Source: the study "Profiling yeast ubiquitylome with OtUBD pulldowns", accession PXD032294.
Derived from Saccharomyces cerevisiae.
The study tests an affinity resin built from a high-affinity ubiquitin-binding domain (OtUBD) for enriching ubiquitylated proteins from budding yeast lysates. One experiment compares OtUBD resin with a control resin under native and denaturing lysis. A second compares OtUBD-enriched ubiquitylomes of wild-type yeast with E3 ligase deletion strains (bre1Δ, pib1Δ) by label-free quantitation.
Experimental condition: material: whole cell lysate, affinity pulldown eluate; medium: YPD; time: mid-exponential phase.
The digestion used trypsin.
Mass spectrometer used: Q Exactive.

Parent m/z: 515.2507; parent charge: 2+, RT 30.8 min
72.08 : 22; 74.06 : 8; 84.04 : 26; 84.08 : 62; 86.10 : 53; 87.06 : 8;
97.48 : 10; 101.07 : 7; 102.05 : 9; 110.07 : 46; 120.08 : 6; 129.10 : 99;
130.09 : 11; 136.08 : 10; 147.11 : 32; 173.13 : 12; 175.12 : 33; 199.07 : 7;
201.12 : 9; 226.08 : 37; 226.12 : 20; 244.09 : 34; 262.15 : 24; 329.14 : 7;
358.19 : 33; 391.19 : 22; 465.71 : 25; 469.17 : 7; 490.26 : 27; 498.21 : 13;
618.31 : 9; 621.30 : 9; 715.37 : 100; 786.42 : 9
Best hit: ENAPQVESR
Conf.: almost certain, 99%
Mods: none; Calculated monoisotopic mass: 1028.4887 Da; Error: -1.8 ppm; Bonds covered: 7 of 8; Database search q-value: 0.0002; Source protein: Mitochondrial FAD-linked sulfhydryl oxidase ERV1 (ERV1, P27882); Location: 143-151; Species: Saccharomyces cerevisiae
Ions assigned:
72.08: immonium V
84.04: immonium E-H2O
87.06: immonium N
101.07: immonium Q
102.05: a1
175.12: y1
226.08: b2-H2O
226.12: internal PQ
244.09: b2
262.15: y2
358.19: y6++
391.19: y3
490.26: y4
618.31: y5
621.30: b6-H2O
715.37: y6
786.42: y7